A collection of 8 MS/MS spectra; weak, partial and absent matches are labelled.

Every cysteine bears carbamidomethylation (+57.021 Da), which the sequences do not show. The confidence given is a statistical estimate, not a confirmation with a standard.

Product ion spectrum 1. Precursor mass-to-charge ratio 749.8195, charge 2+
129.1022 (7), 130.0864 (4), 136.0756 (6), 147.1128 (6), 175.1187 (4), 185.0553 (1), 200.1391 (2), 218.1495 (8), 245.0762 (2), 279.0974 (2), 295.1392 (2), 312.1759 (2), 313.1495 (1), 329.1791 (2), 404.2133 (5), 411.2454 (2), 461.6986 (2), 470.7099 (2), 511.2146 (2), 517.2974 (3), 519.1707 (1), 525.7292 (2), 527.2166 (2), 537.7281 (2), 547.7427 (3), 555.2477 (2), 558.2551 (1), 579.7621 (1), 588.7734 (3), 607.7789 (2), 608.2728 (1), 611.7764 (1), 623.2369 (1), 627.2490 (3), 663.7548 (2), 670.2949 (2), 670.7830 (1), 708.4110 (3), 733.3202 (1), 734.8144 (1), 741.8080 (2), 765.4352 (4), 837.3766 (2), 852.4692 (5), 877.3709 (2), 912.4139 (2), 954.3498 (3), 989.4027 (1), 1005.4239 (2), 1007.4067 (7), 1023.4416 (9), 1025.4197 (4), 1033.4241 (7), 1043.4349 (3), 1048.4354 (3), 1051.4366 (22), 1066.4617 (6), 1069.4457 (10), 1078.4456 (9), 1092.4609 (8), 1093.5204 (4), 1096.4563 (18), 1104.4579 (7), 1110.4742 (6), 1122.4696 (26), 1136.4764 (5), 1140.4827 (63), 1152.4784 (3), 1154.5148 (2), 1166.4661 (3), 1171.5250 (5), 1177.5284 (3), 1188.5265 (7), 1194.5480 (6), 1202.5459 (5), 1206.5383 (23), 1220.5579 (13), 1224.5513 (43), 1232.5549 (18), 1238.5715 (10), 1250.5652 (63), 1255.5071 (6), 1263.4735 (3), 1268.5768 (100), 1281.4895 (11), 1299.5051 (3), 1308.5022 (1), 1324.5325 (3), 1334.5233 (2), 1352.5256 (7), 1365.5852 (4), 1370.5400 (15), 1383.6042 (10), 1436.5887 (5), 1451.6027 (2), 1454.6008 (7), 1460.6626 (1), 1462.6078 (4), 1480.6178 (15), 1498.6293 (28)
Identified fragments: -
Call: no reliable match

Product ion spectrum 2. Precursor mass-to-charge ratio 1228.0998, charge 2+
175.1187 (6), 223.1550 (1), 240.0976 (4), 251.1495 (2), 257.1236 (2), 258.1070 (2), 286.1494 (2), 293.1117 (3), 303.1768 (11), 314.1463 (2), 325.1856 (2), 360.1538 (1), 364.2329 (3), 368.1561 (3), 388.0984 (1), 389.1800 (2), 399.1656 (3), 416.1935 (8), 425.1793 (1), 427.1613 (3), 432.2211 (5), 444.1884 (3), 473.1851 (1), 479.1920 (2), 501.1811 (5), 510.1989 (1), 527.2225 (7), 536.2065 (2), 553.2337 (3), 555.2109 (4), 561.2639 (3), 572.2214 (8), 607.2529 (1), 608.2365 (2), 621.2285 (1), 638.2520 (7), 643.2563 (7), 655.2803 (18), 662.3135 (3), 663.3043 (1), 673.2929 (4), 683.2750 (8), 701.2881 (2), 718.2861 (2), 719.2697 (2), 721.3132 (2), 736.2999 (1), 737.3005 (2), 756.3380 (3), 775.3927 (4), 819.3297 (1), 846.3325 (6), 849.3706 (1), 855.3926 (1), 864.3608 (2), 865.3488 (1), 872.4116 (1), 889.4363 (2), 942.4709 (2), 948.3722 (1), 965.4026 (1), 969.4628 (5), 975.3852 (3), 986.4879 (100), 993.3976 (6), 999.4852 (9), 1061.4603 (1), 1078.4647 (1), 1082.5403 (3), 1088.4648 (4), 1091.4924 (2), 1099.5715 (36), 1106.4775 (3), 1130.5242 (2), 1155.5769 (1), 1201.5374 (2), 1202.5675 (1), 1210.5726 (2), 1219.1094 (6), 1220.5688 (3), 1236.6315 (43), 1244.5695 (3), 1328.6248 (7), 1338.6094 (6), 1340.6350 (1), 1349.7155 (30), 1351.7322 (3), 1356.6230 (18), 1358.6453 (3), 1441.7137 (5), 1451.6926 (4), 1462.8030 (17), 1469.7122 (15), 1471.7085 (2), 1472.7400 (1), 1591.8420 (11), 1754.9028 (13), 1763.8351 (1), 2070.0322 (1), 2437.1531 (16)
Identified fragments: [(175.1187, "y1"), (223.1550, "int(LH-28)"), (240.0976, "b2-18"), (251.1495, "int(LH)"), (257.1236, "int(QQ)"), (258.1070, "b2"), (286.1494, "y2-17"), (293.1117, "int(YE)"), (303.1768, "y2"), (325.1856, "int(LPN)"), (364.2329, "int(ILH)"), (368.1561, "b3-18"), (425.1793, "int(QQN[Ammonia-loss]A)"), (432.2211, "y3"), (444.1884, "int(QN[Ammonia-loss]AF)"), (479.1920, "int(N[Ammonia-loss]AFY)"), (536.2065, "b5-18"), (561.2639, "y4"), (662.3135, "y5"), (673.2929, "a6"), (683.2750, "b6-18"), (701.2881, "b6"), (775.3927, "y6"), (846.3325, "b7-18"), (872.4116, "y7-17"), (889.4363, "y7"), (965.4026, "a8"), (969.4628, "y8-17"), (975.3852, "b8-18"), (986.4879, "y8"), (993.3976, "b8"), (1082.5403, "y9-17"), (1088.4648, "b9-18"), (1099.5715, "y9"), (1106.4775, "b9"), (1236.6315, "y10"), (1328.6248, "a11"), (1338.6094, "b11-18"), (1349.7155, "y11"), (1356.6230, "b11"), (1441.7137, "a12"), (1451.6926, "b12-18"), (1462.8030, "y12"), (1469.7122, "b12"), (1591.8420, "y13"), (1754.9028, "y14"), (2070.0322, "y17")]
Call: EQQN[Ammonia-loss]AFYEILHLPNLTEEQR
ID confidence: 0.70
Other contenders: none found

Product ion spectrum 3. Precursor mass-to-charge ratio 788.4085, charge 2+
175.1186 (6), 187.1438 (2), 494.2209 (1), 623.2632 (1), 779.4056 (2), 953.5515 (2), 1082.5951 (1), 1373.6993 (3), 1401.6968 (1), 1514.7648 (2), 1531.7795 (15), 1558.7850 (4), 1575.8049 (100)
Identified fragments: [(175.1186, "y1"), (187.1438, "a2"), (494.2209, "b4"), (623.2632, "b5"), (779.4056, "precursor-18^2"), (953.5515, "y8"), (1082.5951, "y9"), (1373.6993, "a12"), (1401.6968, "b12"), (1575.8049, "precursor")]
Call: TLQEEHVTVTQLR, carrying a sodium ion in place of a proton (+21.982 Da) at an undetermined site
ID confidence: 0.40
Other contenders: none found

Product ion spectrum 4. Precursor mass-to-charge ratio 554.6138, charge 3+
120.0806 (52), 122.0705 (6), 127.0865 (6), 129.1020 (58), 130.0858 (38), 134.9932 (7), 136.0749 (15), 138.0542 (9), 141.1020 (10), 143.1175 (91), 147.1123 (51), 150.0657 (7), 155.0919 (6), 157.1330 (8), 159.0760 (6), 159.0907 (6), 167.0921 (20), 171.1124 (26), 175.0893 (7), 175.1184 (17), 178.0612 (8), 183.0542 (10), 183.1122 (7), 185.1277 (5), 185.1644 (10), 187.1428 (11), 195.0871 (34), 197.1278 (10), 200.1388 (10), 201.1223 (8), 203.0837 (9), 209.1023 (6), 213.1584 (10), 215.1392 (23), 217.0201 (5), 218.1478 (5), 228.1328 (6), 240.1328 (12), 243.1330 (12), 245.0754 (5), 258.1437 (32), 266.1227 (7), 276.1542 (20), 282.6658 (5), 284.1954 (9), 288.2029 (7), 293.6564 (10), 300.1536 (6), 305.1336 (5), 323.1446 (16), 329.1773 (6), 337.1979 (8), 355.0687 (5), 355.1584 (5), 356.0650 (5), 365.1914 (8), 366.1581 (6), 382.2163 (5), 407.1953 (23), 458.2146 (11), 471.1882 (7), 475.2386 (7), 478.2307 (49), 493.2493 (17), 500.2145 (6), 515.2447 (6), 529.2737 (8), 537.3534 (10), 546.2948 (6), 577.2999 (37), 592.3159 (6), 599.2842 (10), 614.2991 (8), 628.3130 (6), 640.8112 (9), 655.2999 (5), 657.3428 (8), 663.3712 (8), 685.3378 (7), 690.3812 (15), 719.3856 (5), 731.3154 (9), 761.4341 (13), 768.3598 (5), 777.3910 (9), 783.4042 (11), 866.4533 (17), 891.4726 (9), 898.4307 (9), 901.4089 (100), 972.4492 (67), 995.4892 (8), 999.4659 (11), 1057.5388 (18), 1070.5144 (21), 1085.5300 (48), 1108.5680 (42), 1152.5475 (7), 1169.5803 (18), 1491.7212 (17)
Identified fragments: [(129.1020, "y1-18"), (130.0858, "y1-17"), (143.1175, "a2"), (147.1123, "y1"), (157.1330, "int(AL-28)"), (167.0921, "int(GH-28)"), (171.1124, "b2"), (175.0893, "int(AM-28)"), (185.1277, "int(AL)"), (185.1644, "int(LV-28)"), (195.0871, "int(GH)"), (200.1388, "a3"), (203.0837, "int(AM)"), (213.1584, "int(LV)"), (228.1328, "b3"), (258.1437, "y2-18"), (266.1227, "int(HQ)"), (276.1542, "y2"), (284.1954, "int(ALV)"), (323.1446, "int(GHQ)"), (337.1979, "a4"), (365.1914, "b4"), (407.1953, "y3"), (475.2386, "b5-18"), (478.2307, "y4"), (493.2493, "b5"), (577.2999, "y5"), (592.3159, "b6"), (628.3130, "b13^2"), (640.8112, "y12-17^2"), (690.3812, "y6"), (898.4307, "y8"), (901.4089, "b9"), (972.4492, "b10"), (999.4659, "y9"), (1057.5388, "a11"), (1070.5144, "y10"), (1085.5300, "b11"), (1152.5475, "y11-17"), (1169.5803, "y11"), (1491.7212, "y14")]
Call: GLGHQVATDALVAMEK with a sodium ion in place of a proton (+21.982 Da); the site is not settled
ID confidence: 0.90
Other contenders: none found
Species: Rattus norvegicus

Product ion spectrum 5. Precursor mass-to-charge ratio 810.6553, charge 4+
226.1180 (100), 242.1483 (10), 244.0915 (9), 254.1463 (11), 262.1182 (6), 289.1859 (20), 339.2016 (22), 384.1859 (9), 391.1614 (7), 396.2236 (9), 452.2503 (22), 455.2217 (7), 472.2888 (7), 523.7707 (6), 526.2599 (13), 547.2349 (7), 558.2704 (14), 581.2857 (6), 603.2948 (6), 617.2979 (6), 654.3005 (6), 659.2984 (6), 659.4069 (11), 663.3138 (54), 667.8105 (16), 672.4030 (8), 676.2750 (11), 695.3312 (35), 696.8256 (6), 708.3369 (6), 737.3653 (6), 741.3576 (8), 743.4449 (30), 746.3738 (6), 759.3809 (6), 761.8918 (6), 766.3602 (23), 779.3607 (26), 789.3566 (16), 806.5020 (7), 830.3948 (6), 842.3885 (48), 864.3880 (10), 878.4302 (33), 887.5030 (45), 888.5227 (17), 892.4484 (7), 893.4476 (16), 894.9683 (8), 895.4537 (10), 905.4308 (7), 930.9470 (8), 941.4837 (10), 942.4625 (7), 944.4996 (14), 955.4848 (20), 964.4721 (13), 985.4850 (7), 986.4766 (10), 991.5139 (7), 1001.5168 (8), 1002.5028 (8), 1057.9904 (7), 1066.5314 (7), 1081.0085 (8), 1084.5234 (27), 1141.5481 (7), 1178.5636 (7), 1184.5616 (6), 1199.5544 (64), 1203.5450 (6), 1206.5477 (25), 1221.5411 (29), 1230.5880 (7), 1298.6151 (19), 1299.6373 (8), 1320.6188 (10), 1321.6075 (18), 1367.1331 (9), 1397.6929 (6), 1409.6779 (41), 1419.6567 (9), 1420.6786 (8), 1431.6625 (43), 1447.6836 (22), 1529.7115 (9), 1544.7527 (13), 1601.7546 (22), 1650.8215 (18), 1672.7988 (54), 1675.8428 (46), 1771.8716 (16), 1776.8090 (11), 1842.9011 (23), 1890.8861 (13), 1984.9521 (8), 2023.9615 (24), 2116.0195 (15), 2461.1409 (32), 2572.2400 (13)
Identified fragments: [(242.1483, "int(LGA)"), (289.1859, "y3"), (339.2016, "int(LPQ)"), (391.1614, "int(FNE)"), (396.2236, "b4"), (452.2503, "y4"), (581.2857, "y5"), (695.3312, "y6"), (842.3885, "y7"), (930.9470, "y16^2"), (955.4848, "y8"), (1066.5314, "y9-18"), (1081.0085, "y18^2"), (1084.5234, "y9"), (1199.5544, "y10"), (1221.5411, "y22-18^2"), (1230.5880, "y22^2"), (1298.6151, "y11"), (1397.6929, "y12"), (1601.7546, "b16"), (1771.8716, "y15-18"), (1842.9011, "b18"), (2023.9615, "y17")]
Call: GLPQLGTLGAGNHYAEIQVVDEIFNEYAAK with a sodium ion in place of a proton (+21.982 Da); the site is not settled
ID confidence: 0.90
Other contenders: none found
Species: Rattus norvegicus

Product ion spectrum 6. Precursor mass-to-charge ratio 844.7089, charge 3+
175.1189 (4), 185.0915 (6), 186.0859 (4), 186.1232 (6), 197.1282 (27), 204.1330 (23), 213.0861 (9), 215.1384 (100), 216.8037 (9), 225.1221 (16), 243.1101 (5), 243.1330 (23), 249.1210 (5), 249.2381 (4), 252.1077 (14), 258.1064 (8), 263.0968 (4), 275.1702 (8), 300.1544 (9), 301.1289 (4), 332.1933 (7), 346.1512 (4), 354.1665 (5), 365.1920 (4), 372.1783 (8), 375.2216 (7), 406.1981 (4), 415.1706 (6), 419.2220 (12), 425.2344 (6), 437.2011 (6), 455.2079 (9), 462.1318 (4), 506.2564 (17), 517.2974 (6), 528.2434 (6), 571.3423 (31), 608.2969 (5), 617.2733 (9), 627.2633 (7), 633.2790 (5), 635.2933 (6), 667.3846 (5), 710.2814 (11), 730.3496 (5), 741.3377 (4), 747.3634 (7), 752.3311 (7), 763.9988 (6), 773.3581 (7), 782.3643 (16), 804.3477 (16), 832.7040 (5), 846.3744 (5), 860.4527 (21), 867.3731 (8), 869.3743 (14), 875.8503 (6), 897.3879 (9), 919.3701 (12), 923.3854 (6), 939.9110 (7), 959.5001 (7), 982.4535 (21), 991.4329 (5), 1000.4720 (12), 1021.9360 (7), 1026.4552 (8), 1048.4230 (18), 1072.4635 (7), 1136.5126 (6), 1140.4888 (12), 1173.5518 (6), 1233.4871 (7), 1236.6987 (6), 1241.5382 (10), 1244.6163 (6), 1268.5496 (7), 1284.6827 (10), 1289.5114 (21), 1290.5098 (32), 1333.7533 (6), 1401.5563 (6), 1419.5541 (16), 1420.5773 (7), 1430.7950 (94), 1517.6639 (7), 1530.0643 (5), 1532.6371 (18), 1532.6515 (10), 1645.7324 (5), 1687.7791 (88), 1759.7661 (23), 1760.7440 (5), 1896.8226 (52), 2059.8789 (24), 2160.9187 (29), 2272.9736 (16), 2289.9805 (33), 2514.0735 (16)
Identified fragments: [(186.0859, "int(GQ)"), (186.1232, "y2-18"), (204.1330, "y2"), (215.1384, "a2"), (225.1221, "b2-18"), (243.1330, "b2"), (252.1077, "int(HN)"), (258.1064, "int(QE)"), (275.1702, "y3"), (300.1544, "int(LEG)"), (301.1289, "int(YH)"), (332.1933, "y4"), (354.1665, "b3-18"), (365.1920, "int(HNL)"), (372.1783, "b3"), (415.1706, "int(YHN)"), (419.2220, "y5"), (455.2079, "b4-18"), (506.2564, "y6"), (635.2933, "y7"), (710.2814, "y14^2"), (763.9988, "y21^3"), (773.3581, "b6"), (782.3643, "y8"), (867.3731, "b15-17^2"), (869.3743, "b7-18"), (919.3701, "y9"), (939.9110, "y18-18^2"), (982.4535, "b8-18"), (1000.4720, "b8"), (1021.9360, "y19-17^2"), (1048.4230, "y10"), (1072.4635, "y20-17^2"), (1233.4871, "y12"), (1290.5098, "y13"), (1401.5563, "y14-18"), (1419.5541, "y14"), (1532.6515, "y15"), (1645.7324, "y16"), (1759.7661, "y17"), (1896.8226, "y18"), (2059.8789, "y19"), (2160.9187, "y20"), (2272.9736, "y21-17"), (2289.9805, "y21")]
Call: EIETYHNLLEGGQEDFESSGAGK + a sodium ion in place of a proton (+21.982 Da) (site open)
ID confidence: 0.90
Other contenders: none found
Species: Homo sapiens

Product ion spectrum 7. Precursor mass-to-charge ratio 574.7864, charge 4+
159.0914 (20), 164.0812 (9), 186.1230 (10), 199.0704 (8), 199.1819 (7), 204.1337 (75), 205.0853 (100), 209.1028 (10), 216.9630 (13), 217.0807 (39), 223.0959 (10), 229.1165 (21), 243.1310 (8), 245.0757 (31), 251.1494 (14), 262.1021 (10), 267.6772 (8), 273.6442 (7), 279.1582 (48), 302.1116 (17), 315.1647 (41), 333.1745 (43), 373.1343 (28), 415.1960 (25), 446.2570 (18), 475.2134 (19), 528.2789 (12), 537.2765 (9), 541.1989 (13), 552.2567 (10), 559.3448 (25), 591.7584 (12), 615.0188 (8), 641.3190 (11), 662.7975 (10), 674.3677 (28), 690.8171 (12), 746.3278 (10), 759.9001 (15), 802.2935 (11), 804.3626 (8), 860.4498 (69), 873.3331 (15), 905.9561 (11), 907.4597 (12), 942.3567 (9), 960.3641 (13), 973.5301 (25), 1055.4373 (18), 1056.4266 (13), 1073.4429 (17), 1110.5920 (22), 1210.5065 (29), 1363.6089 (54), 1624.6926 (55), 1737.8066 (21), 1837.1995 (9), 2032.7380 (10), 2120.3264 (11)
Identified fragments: [(159.0914, "imm W"), (186.1230, "y2-18"), (204.1337, "y2"), (229.1165, "b2"), (315.1647, "y3-18"), (333.1745, "y3"), (373.1343, "int(N[Deamidated]EQ)"), (415.1960, "int(LWD)"), (446.2570, "y4"), (528.2789, "int(LWDL)"), (552.2567, "int(HLWD)"), (559.3448, "y5"), (674.3677, "y6"), (759.9001, "y13^2"), (860.4498, "y7"), (905.9561, "y15^2"), (973.5301, "y8"), (1055.4373, "b9-18"), (1056.4266, "b9-17"), (1073.4429, "b9"), (1110.5920, "y9"), (1737.8066, "b14")]
Call: LN[Deamidated]EQYEHASIHLWDLLEGK
ID confidence: 0.98
Other contenders: none found
Theoretical neutral mass: 2295.1172 Da
Precursor mass error: -0.3 ppm

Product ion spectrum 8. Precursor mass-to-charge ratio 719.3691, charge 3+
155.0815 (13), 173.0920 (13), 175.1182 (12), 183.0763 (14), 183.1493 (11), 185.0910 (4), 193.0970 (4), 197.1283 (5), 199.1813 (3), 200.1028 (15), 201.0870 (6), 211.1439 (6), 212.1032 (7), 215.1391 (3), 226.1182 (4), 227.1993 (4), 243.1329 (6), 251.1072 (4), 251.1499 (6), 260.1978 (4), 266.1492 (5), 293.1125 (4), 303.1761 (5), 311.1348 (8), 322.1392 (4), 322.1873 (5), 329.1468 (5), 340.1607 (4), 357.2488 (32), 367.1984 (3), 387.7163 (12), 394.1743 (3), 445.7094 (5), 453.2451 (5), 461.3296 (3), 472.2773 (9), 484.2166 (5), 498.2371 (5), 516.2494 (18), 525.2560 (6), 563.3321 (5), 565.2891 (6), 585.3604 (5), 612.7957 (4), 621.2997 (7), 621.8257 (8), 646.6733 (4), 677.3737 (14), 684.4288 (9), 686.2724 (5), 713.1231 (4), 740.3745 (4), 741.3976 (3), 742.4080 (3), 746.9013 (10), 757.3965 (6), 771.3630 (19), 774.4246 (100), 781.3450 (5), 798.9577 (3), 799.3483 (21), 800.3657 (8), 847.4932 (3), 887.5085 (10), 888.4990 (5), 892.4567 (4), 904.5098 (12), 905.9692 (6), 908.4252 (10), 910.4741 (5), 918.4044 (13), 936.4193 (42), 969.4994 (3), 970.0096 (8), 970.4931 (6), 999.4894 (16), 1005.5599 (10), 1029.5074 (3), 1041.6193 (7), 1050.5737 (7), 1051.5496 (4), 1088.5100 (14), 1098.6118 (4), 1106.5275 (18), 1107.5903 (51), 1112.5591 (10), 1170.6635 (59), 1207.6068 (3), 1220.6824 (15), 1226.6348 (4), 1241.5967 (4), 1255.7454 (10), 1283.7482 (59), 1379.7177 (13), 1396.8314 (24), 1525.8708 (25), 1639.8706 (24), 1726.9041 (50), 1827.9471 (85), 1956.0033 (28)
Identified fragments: -
Call: no confident match

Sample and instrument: Sampled organism(s): Rattus norvegicus. The digestion used trypsin. The instrument used was Q Exactive. Processing: isotope clusters collapsed and converted to charge 1; other peaks left as measured.